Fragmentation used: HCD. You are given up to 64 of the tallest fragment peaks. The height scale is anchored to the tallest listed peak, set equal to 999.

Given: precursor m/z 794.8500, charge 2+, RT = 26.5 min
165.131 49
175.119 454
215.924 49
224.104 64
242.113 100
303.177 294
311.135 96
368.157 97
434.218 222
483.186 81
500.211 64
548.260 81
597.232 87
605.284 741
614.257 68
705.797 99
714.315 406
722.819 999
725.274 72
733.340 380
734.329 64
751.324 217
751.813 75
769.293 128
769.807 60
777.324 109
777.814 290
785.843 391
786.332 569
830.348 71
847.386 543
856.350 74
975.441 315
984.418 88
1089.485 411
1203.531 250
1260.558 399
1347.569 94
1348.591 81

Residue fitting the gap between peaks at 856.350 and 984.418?
A gap of 128.068 fits glutamine (Q), residue mass 128.059.

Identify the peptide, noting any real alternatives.
1. SGPSGNNQNQGNMQR: 99%

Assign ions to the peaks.
175.12 [y1], 224.10 [b3-H2O], 242.11 [b3], 303.18 [y2], 311.14 [b4-H2O], 368.16 [b5-H2O], 434.22 [y3], 483.19 [b6-NH3], 500.21 [b6], 548.26 [y4], 597.23 [b7-NH3], 605.28 [y5], 614.26 [b7], 714.32 [y13-NH3²⁺], 722.82 [y13²⁺], 725.27 [b8-NH3], 733.34 [y6], 751.32 [y14²⁺], 785.84 [p-H2O²⁺], 786.33 [p-NH3²⁺], 830.35 [y7-NH3], 847.39 [y7], 856.35 [b9], 975.44 [y8], 984.42 [b10], 1089.49 [y9], 1203.53 [y10], 1260.56 [y11], 1347.57 [y12]

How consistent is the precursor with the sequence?
m/z (calc) = 794.8477; error = +2.9 ppm.

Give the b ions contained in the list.
b3, b6, b7, b9 and b10.

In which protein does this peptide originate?
TAR DNA-binding protein 43 (TARDBP, Q13148), residues 347 to 361.

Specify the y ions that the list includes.
y1, y2, y3, y4, y5, y6, y7, y8, y9, y10, y11, y12, y13 and y14.